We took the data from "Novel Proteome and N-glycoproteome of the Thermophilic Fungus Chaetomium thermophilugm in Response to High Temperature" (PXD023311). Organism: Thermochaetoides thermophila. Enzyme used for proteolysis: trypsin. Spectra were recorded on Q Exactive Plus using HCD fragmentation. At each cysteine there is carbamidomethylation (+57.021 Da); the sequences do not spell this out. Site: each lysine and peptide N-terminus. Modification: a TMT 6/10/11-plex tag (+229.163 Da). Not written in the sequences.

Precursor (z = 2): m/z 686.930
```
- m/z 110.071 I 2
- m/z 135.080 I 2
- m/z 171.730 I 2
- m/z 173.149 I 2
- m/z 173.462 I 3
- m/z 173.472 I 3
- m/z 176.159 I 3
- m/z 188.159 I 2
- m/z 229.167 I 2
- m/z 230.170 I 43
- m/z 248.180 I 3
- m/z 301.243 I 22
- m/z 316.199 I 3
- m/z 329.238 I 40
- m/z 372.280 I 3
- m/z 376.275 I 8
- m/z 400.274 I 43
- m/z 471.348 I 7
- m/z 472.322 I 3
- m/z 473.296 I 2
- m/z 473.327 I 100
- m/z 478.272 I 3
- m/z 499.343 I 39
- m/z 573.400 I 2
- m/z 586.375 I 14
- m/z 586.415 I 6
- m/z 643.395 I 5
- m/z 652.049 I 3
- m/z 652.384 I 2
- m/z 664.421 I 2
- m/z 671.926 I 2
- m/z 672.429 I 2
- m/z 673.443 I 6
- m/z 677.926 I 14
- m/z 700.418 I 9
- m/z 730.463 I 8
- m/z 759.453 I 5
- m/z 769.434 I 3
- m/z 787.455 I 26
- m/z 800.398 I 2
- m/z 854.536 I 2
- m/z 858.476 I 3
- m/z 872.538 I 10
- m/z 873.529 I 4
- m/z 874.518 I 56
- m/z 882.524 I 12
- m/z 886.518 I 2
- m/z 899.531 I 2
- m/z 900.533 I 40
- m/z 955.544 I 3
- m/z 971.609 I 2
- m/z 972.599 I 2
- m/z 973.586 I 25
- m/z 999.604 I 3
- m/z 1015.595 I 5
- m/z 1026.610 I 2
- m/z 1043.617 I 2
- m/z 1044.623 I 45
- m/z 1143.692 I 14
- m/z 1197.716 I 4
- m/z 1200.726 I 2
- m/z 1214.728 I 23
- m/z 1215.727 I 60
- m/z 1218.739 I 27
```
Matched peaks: 376.275 (y1), 473.327 (y2), 586.415 (y3), 673.443 (y4), 730.463 (y5), 874.518 (y7), 973.586 (y8), 1044.623 (y9), 329.238 (b1), 400.274 (b2), 499.343 (b3), 586.375 (b4), 643.395 (b5), 700.418 (b6), 787.455 (b7), 900.533 (b8), 1026.610 (y9-H2O), 769.434 (b7-H2O), 882.524 (b8-H2O), 301.243 (a1), 372.280 (a2), 471.348 (a3), 759.453 (a7), 872.538 (a8), 677.926 (precursor-H2O^2), 230.170 (whole tag)
ID: VAVSGGSLPK
Match confidence: confident, 99%
Modified residues: only the fixed ones | Elemental formula: C56[13C]8H111N13[15N]2O17 | Bond coverage: 9 of 9 | From protein: 6-phosphogluconolactonase (CTHT_0025400, G0S5Y8) | Position in protein: 40-49